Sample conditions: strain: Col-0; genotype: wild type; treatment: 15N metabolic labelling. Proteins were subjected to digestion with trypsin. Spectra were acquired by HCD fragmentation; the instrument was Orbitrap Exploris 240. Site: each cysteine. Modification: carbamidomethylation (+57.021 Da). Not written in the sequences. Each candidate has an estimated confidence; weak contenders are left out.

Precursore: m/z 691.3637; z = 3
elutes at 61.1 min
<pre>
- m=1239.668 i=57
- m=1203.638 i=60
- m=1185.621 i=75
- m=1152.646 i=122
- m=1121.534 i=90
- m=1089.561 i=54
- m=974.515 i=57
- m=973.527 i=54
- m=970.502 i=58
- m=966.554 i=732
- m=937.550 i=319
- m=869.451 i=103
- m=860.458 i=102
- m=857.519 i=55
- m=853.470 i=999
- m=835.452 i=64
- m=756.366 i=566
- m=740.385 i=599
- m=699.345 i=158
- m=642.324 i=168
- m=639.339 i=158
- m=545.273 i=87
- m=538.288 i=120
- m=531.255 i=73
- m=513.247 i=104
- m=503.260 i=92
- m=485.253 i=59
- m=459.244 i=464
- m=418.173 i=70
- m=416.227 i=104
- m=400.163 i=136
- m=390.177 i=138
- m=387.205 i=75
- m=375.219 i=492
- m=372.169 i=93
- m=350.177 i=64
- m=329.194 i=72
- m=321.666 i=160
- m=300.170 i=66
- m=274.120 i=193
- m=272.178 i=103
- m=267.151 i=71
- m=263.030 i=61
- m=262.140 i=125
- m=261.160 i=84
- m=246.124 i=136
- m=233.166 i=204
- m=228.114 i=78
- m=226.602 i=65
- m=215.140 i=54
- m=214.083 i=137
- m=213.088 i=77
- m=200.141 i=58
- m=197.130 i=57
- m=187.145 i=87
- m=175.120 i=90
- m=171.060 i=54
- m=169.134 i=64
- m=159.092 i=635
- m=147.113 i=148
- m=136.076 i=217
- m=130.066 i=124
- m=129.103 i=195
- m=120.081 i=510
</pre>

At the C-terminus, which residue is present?
Arginine, written R.

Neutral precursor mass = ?
The neutral mass is 2071.069 Da, from (m/z − 1.00728) × 3.

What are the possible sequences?
AKIDPSTFLETLGGPESPGR [secure]

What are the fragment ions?
ion	m/z
imm. F	120.081
y1	175.120
b2	200.141
y6++	321.666
y3	329.194
y7++	350.177
y4	416.227
y5	545.273
y6	642.324
y7	699.345
y8	756.366
b8	860.458
y9	869.451
y10	970.502
b11-H2O	1185.621
b11	1203.638